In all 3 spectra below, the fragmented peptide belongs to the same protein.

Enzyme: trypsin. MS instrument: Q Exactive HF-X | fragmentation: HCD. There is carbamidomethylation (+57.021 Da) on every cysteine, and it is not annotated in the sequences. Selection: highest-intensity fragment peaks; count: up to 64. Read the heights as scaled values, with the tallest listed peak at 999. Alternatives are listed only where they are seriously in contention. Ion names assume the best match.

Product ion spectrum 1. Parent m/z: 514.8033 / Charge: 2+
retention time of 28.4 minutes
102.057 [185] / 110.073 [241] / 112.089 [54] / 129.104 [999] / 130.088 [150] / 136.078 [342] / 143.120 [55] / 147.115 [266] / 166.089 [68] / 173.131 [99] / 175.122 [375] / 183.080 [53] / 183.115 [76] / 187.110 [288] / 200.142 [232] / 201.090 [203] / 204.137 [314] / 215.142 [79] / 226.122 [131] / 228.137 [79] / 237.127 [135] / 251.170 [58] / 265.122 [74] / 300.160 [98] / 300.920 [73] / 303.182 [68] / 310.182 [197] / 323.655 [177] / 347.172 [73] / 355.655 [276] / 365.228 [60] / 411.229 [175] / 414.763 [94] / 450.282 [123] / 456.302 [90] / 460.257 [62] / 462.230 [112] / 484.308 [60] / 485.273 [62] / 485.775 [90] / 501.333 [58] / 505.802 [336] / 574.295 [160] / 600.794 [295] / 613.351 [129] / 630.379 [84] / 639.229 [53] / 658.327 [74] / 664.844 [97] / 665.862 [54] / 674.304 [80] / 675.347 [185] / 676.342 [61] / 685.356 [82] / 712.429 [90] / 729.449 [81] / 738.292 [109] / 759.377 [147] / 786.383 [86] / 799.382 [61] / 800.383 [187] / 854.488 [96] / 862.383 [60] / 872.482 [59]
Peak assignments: 175.12: y1 +R; 501.33: y4 +AVR; 251.17: y4++; 630.38: y5 +E; 729.45: y6 +V; 365.23: y6++; 414.76: y7++ +V; 450.28: y8++ +A; 201.09: b2 +EA; 300.16: b3 +V; 854.49: b8; 484.31: y4-NH3; 613.35: y5-NH3; 183.08: b2-H2O; 102.06: a1; 505.80: parent-H2O++; 112.09: Imm-R-NH3
Proposed peptides:
1. EAVVEAVRR - 0.99

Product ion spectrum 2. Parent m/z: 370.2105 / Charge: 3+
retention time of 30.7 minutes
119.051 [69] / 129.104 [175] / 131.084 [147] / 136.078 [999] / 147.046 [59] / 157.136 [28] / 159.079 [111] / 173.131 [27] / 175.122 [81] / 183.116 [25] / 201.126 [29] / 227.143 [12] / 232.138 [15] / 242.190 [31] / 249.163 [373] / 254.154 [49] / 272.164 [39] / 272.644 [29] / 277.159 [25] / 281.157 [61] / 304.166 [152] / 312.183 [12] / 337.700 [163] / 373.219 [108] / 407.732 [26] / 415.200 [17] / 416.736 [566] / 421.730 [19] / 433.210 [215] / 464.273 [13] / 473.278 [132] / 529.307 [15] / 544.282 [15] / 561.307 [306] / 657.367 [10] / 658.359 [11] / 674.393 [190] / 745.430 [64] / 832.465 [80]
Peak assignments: 175.12: y1 +R; 304.17: y2 +E; 433.21: y3 +E; 561.31: y4 +K; 281.16: y4++; 674.39: y5 +L; 337.70: y5++; 745.43: y6 +A; 373.22: y6++; 832.47: y7 +S; 416.74: y7++; 473.28: y8++ +I; 277.16: b2 +YI; 415.20: y3-H2O; 544.28: y4-NH3; 272.64: y4-NH3++; 657.37: y5-NH3; 407.73: y7-H2O++; 464.27: y8-H2O++; 249.16: a2; 131.08: SA-CO internal; 159.08: SA internal; 173.13: IS-CO internal; 183.12: IS-H2O internal; 201.13: IS internal; 242.19: LK internal; 254.15: ISA-H2O internal; 272.16: ISA internal; 136.08: Imm-Y
Proposed peptides:
1. YISALKEER - 0.99

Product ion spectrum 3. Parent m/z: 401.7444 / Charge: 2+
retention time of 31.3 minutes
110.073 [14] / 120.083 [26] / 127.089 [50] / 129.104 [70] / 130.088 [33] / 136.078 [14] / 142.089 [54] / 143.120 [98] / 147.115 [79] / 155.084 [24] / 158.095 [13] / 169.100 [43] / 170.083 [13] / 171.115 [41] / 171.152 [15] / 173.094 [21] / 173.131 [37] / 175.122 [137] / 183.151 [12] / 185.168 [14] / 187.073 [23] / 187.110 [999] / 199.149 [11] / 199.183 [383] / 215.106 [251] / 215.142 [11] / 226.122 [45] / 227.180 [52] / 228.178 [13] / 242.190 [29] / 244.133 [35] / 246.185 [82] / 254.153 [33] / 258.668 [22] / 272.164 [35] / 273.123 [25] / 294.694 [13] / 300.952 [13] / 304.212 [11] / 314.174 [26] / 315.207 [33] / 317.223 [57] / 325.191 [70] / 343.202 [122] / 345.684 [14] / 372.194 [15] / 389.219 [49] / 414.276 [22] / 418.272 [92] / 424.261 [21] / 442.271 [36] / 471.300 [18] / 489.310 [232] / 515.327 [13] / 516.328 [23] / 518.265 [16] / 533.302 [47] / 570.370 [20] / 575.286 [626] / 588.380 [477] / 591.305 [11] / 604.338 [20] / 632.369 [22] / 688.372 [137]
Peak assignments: 147.12: y1 +K; 246.19: y2 +V; 317.22: y3 +A; 418.27: y4 +T; 489.31: y5 +A; 588.38: y6 +V; 294.69: y6++; 215.11: b2 +DV; 314.17: b3 +V; 129.10: y1-H2O; 130.09: y1-NH3; 471.30: y5-H2O; 570.37: y6-H2O; 187.11: a2; 143.12: VA-CO internal; 155.08: AT-H2O internal; 171.12: VA internal; 171.15: VV-CO internal; 173.09: AT internal; 199.15: VV internal; 226.12: ATA-H2O internal; 244.13: ATA internal; 254.15: VAT-H2O internal; 272.16: VAT internal; 343.20: VATA internal
Proposed peptides:
1. DVVATAVK - 0.99

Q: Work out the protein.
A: 6-phosphogluconate dehydrogenase, decarboxylating (gndA, A0A1D2LDY5, Brochothrix thermosphacta).

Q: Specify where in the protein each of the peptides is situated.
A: YISALKEER (289-297), EAVVEAVRR (317-325), DVVATAVK (408-415).

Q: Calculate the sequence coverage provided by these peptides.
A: 26 of 471 residues; coverage 6%.